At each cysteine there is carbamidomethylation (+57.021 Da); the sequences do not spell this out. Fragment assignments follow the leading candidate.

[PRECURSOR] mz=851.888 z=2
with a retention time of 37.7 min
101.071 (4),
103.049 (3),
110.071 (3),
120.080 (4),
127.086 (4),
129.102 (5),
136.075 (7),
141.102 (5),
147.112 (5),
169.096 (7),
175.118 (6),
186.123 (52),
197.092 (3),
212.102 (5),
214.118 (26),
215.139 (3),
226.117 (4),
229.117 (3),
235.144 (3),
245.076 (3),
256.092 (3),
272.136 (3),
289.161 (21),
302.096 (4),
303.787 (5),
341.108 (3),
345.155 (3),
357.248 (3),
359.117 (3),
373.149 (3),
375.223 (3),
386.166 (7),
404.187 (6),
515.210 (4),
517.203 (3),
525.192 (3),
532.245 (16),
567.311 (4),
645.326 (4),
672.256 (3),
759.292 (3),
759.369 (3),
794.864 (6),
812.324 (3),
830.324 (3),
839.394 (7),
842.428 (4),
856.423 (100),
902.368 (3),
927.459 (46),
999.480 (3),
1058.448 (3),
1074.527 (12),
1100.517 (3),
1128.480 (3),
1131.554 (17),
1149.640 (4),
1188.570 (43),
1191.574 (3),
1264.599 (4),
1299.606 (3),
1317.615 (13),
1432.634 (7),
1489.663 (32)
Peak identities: 101.071 -> imm Q, 120.080 -> imm F, 141.102 -> internal-AP-CO, 169.096 -> internal-AP, 175.118 -> y1, 186.123 -> a2, 197.092 -> b2-NH3, 212.102 -> internal-PN, 214.118 -> b2, 245.076 -> internal-DE, 272.136 -> y2-NH3, 289.161 -> y2, 302.096 -> internal-GDE, 359.117 -> internal-GDEG, 386.166 -> b4, 404.187 -> y3, 515.210 -> b5, 532.245 -> y4, 645.326 -> y5, 759.292 -> b8-NH3, 759.369 -> y6, 794.864 -> y15++, 830.324 -> b9-NH3, 839.394 -> y7-NH3, 856.423 -> y7, 927.459 -> y8, 1058.448 -> b11, 1074.527 -> y9, 1131.554 -> y10, 1188.570 -> y11, 1317.615 -> y12, 1432.634 -> y13, 1489.663 -> y14
Match: NVGDEGGFAPNIQDNR
Probability correct: 99%
PTMs: none
Molecular formula: C70H107N23O27
Monoisotopic mass: 1701.7707 Da
Share of listed intensity explained: 82%
Cleavage: one end was not made by the enzyme

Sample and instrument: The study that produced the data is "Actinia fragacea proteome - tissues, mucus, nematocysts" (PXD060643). This sample is of Actinia fragacea origin. The sample: extract: SDT buffer protein extract, trypsin digest. The sample was digested using trypsin. The fragmentation method was HCD, and the measurements were made on Q Exactive HF.